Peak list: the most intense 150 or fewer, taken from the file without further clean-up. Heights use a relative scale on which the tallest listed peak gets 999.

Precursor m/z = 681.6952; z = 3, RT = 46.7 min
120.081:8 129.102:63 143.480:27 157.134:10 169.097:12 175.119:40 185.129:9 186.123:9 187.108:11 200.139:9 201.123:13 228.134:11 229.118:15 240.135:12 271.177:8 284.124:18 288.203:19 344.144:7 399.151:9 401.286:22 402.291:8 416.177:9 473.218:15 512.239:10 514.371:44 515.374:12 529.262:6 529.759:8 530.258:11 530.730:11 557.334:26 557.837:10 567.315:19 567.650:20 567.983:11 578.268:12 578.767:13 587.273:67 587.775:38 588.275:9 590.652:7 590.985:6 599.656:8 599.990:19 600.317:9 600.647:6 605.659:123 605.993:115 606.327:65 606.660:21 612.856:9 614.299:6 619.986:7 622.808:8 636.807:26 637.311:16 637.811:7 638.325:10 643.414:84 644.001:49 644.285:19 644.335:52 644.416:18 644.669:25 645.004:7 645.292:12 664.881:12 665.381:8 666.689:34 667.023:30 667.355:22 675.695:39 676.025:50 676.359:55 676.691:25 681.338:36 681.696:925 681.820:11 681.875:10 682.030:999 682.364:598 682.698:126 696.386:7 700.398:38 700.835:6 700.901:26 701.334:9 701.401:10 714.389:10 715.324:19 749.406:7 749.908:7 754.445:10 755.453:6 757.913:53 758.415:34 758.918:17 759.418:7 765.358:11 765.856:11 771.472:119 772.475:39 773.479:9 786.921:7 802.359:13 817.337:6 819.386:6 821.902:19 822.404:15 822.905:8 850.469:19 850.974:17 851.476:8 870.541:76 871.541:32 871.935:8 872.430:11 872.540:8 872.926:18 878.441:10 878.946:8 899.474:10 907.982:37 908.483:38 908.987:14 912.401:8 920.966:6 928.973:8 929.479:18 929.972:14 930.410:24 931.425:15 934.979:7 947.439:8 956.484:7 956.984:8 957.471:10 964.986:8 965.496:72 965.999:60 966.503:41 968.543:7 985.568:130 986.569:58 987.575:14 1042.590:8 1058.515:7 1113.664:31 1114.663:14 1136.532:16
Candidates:
  IDDK[+57.0215]DASQKDVQELLLR (confidence 90%)
Mods: carbamidomethylation on K4
Elemental formula: C86H147N25O32
Calculated mass: 2042.0644 Da
Error: -0.3 ppm
Explained intensity: 89%
Cleavages seen: 16 of 16
Protein match: Chromosome condensation protein dpy-27 (dpy-27, P48996)
Order taken from the database: none
Identified fragments: y1 at 175.12, int. VQ-CO at 200.14, a2 at 201.12, int. VQ at 228.13, b2 at 229.12, y2-NH3 at 271.18, y2 at 288.20, b3 at 344.14, y3 at 401.29, y3 13C at 402.29, int. DDK[+57.0215] at 416.18, b4-NH3 at 512.24, y4 at 514.37, y4 13C at 515.37, b4 at 529.26, b9++ at 529.76, b9++ 13C at 530.26, y9++ at 557.33, y9++ 13C at 557.84, y14+++ at 567.32, y14+++ 13C at 567.65, y14+++ 13C2 at 567.98, b10-H2O++ at 578.27, b10-H2O++ 13C at 578.77, b10++ at 587.27, b10++ 13C at 587.78, b10++ 13C2 at 588.28, y15+++ at 605.66, y15+++ 13C at 605.99, y15+++ 13C2 at 606.33, y15+++ 13C3 at 606.66, y10-NH3++ at 612.86, b11++ at 636.81, b11++ 13C at 637.31, b11++ 13C2 at 637.81, y5 at 643.41, y16+++ at 644.00, b5 at 644.29, y16+++ 13C at 644.34, y16+++ 13C2 at 644.67, y16+++ 13C3 at 645.00, y11++ at 664.88, y11++ 13C at 665.38, parent-H2O+++ at 675.70, parent-H2O+++ 13C at 676.03, parent-H2O+++ 13C2 at 676.36, parent-H2O+++ 13C3 at 676.69, parent+++ at 681.70, parent+++ 13C at 682.03, parent+++ 13C2 at 682.36, parent+++ 13C3 at 682.70, y12++ at 700.40, b12++ at 700.84, y12++ 13C at 700.90, b12++ 13C at 701.33, y12++ 13C2 at 701.40, b6 at 715.32, y13-NH3++ at 749.41, y13-NH3++ 13C at 749.91, y6-NH3 at 754.45, y6-NH3 13C at 755.45, y13++ at 757.91, y13++ 13C at 758.42, y13++ 13C2 at 758.92, y13++ 13C3 at 759.42, b13++ at 765.36, b13++ 13C at 765.86, y6 at 771.47, y6 13C at 772.48, y6 13C2 at 773.48, b7 at 802.36, b14++ at 821.90, b14++ 13C at 822.40, b14++ 13C2 at 822.91, y14++ at 850.47, y14++ 13C at 850.97, y14++ 13C2 at 851.48, y7 at 870.54, y7 13C at 871.54, y7 13C2 at 872.54, b15++ at 878.44, b15++ 13C at 878.95, y15-NH3++ at 899.47, y15++ at 907.98, y15++ 13C at 908.48, y15++ 13C2 at 908.99, b8-H2O at 912.40, b8 at 930.41, b16++ at 934.98, y16-H2O++ at 956.48, y16-H2O++ 13C at 956.98, y16++ at 965.50, y16++ 13C at 966.00, y16++ 13C2 at 966.50, y8-NH3 at 968.54, y8 at 985.57, y8 13C at 986.57, y8 13C2 at 987.58, b9 at 1058.52, y9 at 1113.66, y9 13C at 1114.66

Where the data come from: The biological material was derived from Caenorhabditis elegans. The protein sample was treated with trypsin for digestion. The instrument was Orbitrap Ascend.